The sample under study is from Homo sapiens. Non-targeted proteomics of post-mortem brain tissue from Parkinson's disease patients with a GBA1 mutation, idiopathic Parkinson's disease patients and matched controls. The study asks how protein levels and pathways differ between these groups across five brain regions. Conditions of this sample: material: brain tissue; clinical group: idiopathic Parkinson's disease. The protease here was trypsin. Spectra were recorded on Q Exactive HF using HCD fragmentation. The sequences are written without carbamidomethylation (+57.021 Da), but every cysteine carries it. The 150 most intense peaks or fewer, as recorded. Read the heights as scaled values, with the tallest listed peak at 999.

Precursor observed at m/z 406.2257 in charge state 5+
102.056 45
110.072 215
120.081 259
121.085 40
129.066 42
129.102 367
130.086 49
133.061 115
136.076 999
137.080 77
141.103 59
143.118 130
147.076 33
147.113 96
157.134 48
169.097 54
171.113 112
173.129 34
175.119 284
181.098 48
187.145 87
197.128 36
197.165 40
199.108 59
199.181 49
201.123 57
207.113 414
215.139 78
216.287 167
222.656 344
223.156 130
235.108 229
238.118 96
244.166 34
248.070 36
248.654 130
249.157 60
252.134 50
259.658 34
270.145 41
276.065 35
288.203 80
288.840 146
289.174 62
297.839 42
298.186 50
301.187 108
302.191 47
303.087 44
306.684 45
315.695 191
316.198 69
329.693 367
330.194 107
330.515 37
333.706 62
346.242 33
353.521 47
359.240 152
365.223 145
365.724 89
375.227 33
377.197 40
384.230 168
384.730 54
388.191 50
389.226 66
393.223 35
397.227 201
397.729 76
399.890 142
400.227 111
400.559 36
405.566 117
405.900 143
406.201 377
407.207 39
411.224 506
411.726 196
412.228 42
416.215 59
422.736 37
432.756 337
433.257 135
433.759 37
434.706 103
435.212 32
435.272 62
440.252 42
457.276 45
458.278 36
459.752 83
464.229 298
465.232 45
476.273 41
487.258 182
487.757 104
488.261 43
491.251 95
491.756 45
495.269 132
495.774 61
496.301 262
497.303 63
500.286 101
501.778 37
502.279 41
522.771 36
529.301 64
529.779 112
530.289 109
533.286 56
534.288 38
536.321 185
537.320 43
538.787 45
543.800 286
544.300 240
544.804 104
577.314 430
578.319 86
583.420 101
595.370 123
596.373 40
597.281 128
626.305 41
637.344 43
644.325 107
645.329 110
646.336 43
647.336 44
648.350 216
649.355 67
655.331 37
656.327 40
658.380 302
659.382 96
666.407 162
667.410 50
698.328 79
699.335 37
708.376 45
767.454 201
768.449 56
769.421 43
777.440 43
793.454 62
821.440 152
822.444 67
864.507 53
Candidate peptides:
* PIRPGHYPASSPTAVHAIR	almost certain, 99%
Modified residues: none
Chemical formula: C91H143N29O24
Mass error: +3.0 ppm
Share of listed intensity explained: 45%
Residues whose order the peaks leave open: P1-H6
Marked peaks: y1 (175.119) | y2 (288.203) | y3 (359.240) | y4 (496.301) | y4 2+ (248.654) | y5 (595.370) | y5 2+ (298.186) | y6 (666.407) | y6 2+ (333.706) | y7 (767.454) | y7 2+ (384.230) | y8 (864.507) | y8 2+ (432.756) | y8 3+ (288.840) | y9 2+ (476.273) | b6 (658.380) | b6 2+ (329.693) | b7 (821.440) | b7 2+ (411.224) | b8 2+ (459.752) | b9 2+ (495.269) | b9 3+ (330.515) | b10 2+ (538.787) | y7-H2O 2+ (375.227) | b10-H2O 2+ (529.779) | internal PA-CO (141.103) | internal AV-CO (143.118) | internal PA (169.097) | internal AV (171.113) | internal PT-H2O (181.098) | internal PT (199.108) | internal PTA-H2O (252.134) | internal PTA (270.145) | internal PTAVHA (577.314) | imm. H (110.072) | imm. Y (136.076) | imm. Y isotope (137.080) | y4 2+ isotope (249.157) | y8 3+ isotope (289.174) | b6 2+ isotope (330.194) | y7 2+ isotope (384.730) | b7 2+ isotope (411.726) | b7 2+ 2nd isotope (412.228) | y8 2+ isotope (433.257) | y8 2+ 2nd isotope (433.759) | b9 2+ isotope (495.774) | y4 isotope (497.303) | internal PTAVHA isotope (578.319) | y5 isotope (596.373) | b6 isotope (659.382) | y6 isotope (667.410) | b7 isotope (822.444)